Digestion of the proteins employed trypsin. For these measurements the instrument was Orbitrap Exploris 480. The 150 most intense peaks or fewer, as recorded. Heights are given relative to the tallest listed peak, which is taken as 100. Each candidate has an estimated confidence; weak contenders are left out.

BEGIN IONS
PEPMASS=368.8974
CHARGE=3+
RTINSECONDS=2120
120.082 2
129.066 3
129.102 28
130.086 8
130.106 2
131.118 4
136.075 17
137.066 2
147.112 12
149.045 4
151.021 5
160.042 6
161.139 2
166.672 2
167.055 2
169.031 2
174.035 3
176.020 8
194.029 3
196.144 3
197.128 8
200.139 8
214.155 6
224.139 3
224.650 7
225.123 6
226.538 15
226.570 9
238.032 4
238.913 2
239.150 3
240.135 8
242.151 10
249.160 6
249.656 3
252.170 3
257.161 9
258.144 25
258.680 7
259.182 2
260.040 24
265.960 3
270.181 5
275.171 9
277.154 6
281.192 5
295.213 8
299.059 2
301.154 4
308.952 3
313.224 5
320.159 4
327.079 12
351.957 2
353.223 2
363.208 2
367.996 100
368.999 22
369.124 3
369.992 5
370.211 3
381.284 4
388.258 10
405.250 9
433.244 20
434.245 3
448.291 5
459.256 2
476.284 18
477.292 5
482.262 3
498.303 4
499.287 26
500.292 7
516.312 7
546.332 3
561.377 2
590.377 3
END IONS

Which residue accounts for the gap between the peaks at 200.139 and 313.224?
The two peaks differ by 113.085; this matches leucine or isoleucine (L/I), residue mass 113.084.

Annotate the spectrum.
y1 = 147.112, y2 = 275.171, y3 = 388.258, y4 = 516.312, b2 = 200.139, b3 = 313.224, b4 = 476.284, y1-H2O = 129.102, y1-NH3 = 130.086, y2-H2O = 257.161, y2-NH3 = 258.144, y4-H2O = 498.303, y4-NH3 = 499.287, b3-H2O = 295.213, b4-NH3 = 459.256, a4 = 448.291, internal QIQ = 370.211, internal KLY = 405.250, imm Y = 136.075, y1-H2O 13C = 130.106, b4 13C = 477.292, y4-NH3 13C = 500.292

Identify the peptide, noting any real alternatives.
1. AKLYIQIQK, probability 99%

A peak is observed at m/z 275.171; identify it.
mz=275.171; ion=y2; description=the last 2 residues (QK), charge 1+

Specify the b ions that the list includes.
b2, b3 and b4.

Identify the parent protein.
ABC transporter substrate-binding protein (CBS1_09695, A0ABX5QTY2), residues 563 to 571.